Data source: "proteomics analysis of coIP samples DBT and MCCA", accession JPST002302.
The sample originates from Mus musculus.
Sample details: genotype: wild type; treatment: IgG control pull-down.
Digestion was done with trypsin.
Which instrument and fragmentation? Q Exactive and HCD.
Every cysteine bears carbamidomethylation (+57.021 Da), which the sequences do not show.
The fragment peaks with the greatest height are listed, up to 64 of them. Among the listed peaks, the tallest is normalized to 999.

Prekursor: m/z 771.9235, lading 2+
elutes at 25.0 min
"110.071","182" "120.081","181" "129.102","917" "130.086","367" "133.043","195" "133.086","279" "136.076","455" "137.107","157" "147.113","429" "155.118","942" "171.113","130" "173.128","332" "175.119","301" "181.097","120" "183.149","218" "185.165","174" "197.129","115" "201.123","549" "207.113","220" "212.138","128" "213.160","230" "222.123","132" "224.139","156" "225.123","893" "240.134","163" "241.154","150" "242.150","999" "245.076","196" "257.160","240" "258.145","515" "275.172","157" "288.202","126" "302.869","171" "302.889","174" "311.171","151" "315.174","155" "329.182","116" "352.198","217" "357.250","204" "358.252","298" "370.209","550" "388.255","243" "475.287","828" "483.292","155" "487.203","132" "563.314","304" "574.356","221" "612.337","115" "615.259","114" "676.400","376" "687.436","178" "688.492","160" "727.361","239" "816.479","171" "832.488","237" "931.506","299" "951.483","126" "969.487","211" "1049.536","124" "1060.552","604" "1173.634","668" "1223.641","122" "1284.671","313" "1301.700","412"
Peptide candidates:
* (+26.02)-SKQLEDELVSLQK (prob. 85%)
Calculated monoisotopic mass: 1541.8301 Da
Precursor mass error: +1.5 ppm
Share of listed intensity explained: 65%
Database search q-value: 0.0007
Species: Mus musculus
Observed mass: 1541.832 Da
Order not fixed by the main ion series: S1-K2
Annotated peaks:
"110.071","182"[n/a] "120.081","181"[n/a] "129.102","917"[y1-H2O] "130.086","367"[y1-NH3] "133.043","195"[n/a] "133.086","279"[n/a] "136.076","455"[n/a] "137.107","157"[n/a] "147.113","429"[y1] "155.118","942"[n/a] "171.113","130"[n/a] "173.128","332"[internal SL-CO] "175.119","301"[n/a] "181.097","120"[n/a] "183.149","218"[n/a] "185.165","174"[internal LV-CO] "197.129","115"[n/a] "201.123","549"[internal SL] "207.113","220"[n/a] "212.138","128"[n/a] "213.160","230"[internal LV] "222.123","132"[n/a] "224.139","156"[b2-H2O] "225.123","893"[b2-NH3] "240.134","163"[n/a] "241.154","150"[n/a] "242.150","999"[b2] "245.076","196"[internal ED] "257.160","240"[y2-H2O] "258.145","515"[y2-NH3] "275.172","157"[y2] "288.202","126"[n/a] "302.869","171"[n/a] "302.889","174"[n/a] "311.171","151"[internal SLQ-H2O] "315.174","155"[n/a] "329.182","116"[internal SLQ] "352.198","217"[b3-H2O] "357.250","204"[n/a] "358.252","298"[n/a] "370.209","550"[b3] "388.255","243"[y3] "475.287","828"[y4] "483.292","155"[b4] "487.203","132"[internal LEDE] "563.314","304"[n/a] "574.356","221"[y5] "612.337","115"[b5] "615.259","114"[n/a] "676.400","376"[n/a] "687.436","178"[y6] "688.492","160"[n/a] "727.361","239"[b6] "816.479","171"[y7] "832.488","237"[n/a] "931.506","299"[y8] "951.483","126"[b8-H2O] "969.487","211"[b8] "1049.536","124"[n/a] "1060.552","604"[y9] "1173.634","668"[y10] "1223.641","122"[n/a] "1284.671","313"[y11-NH3] "1301.700","412"[y11]